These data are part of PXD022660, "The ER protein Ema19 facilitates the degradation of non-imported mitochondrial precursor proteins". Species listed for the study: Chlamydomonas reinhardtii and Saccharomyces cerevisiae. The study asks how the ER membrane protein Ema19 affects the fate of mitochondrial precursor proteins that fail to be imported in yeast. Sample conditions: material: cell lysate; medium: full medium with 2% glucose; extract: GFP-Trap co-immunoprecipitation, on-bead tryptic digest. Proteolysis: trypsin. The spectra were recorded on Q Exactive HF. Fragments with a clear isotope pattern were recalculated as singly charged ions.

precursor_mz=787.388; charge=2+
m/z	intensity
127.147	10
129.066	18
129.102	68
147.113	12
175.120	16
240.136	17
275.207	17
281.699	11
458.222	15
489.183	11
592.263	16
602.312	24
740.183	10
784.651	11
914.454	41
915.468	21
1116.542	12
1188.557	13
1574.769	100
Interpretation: KEEATTPTNPDDKK
Confidence: 90%
Explained intensity: 47%
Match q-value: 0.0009
Protein: Nucleolar protein 4 (NOP4, P37838)
Protein positions: 652-665
Organism: Saccharomyces cerevisiae
Neutral mass: 1572.761 Da
Order taken from the database: K1-A4, P7-N9, P10-D12
Marked peaks: y1-H2O (129.102), y1 (147.113), b2-H2O (240.136), y2 (275.207), b4 (458.222), y5 (602.312), y8 (914.454), y10 (1116.542)